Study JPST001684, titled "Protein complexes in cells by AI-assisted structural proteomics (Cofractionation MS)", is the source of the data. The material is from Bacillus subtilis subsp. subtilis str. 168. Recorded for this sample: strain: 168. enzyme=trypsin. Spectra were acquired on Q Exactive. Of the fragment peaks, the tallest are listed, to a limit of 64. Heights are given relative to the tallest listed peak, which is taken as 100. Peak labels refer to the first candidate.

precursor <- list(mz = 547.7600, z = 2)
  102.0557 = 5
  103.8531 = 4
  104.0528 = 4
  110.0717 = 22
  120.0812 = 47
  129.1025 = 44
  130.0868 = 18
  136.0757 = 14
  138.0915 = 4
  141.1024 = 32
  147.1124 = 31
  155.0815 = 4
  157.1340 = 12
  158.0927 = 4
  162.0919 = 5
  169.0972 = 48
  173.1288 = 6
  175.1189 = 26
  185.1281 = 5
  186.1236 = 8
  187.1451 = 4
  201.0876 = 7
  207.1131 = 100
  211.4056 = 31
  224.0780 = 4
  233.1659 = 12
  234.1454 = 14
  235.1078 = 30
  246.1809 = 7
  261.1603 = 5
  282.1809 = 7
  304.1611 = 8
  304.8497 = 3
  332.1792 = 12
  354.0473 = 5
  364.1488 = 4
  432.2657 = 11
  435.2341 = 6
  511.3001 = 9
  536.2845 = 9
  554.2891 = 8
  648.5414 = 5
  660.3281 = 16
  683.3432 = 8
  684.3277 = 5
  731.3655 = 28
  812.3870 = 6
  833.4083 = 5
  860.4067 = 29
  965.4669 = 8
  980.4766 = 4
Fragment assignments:
* 175.1189 = y1 +R
* 304.1611 = y2 +E
* 660.3281 = y5 +LNE
* 731.3655 = y6 +A
* 860.4067 = y7 +E
* 235.1078 = b2 +SF
* 364.1488 = b3 +E
* 158.0927 = y1-NH3
* 207.1131 = a2
* 102.0557 = Imm-E
* 120.0812 = Imm-F
Best match: SFEALNEER
Confidence in the match: 0.99
Alternative assignments: none in contention
Molecular formula: C46H71N13O18
Error: +1.3 ppm
Share of listed intensity explained: 40%
Backbone bonds with an ion: 5 of 8
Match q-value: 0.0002
Protein match: DNA ligase (ligA, O31498)
Measured neutral mass: 1093.505 Da